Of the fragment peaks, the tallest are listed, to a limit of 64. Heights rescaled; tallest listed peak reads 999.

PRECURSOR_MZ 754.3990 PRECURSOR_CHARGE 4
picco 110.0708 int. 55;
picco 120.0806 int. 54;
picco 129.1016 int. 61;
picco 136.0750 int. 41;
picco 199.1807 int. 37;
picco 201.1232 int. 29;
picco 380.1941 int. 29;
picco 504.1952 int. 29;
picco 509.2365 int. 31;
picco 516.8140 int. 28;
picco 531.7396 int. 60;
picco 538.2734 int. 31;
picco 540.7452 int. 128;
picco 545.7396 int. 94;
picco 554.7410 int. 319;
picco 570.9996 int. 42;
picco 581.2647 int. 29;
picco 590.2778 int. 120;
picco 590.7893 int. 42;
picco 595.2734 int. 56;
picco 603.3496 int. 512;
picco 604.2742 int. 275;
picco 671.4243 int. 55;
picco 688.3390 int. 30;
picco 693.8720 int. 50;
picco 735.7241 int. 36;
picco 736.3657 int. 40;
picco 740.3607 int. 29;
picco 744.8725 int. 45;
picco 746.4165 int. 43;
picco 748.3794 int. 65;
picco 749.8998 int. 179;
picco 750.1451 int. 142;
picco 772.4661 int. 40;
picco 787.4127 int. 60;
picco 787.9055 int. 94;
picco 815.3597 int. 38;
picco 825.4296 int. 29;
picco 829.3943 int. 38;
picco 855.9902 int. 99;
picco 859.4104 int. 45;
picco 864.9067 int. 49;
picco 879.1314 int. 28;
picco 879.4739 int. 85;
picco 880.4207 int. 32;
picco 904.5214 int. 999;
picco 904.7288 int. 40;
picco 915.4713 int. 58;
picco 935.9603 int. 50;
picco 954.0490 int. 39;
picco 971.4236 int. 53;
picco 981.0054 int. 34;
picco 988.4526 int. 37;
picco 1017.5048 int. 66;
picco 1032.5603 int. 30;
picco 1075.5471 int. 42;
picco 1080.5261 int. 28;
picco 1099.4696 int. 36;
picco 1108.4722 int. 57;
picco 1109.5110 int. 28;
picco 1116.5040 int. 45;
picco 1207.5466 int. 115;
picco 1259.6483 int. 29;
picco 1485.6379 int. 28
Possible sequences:
  EIHHFFC[Carbamidomethyl]HVPPLLKLAC[Carbamidomethyl]GDDVLVVAK (highly likely, 90%)
Modified residues: carbamidomethylation on C7 and carbamidomethylation on C17
Monoisotopic mass: 3013.5670 Da
Explained intensity: 64%
Bond coverage: 8 of 25
Stretches of unproven order: E1-H3, H4-C7, P11-K14, L15-A16, C17-V21, L22-K26
Ions assigned: y17++ at 904.5214 | y17+++ at 603.3496 | b8++ at 554.7410 | b9++ at 604.2742 | parent-H2O++++ at 749.8998 | parent-NH3++++ at 750.1451 | b9 at 1207.5466 | y16++ at 855.9902 | b8-H2O++ at 545.7396 | y1-H2O at 129.1016 | b8 at 1108.4722 | b9-H2O++ at 595.2734 | imm(H) at 110.0708 | imm(F) at 120.0806 | b7 at 971.4236 | y16+++ at 570.9996 | y10 at 1075.5471 | y18++ at 954.0490 | b21+++ at 829.3943 | y10++ at 538.2734 | b3 at 380.1941 | y2-NH3 at 201.1232 | y12 at 1259.6483 | y23+++ at 879.1314

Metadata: Experimental condition: run type: standard. Fragmentation | HCD. The peptides are synthetic standards.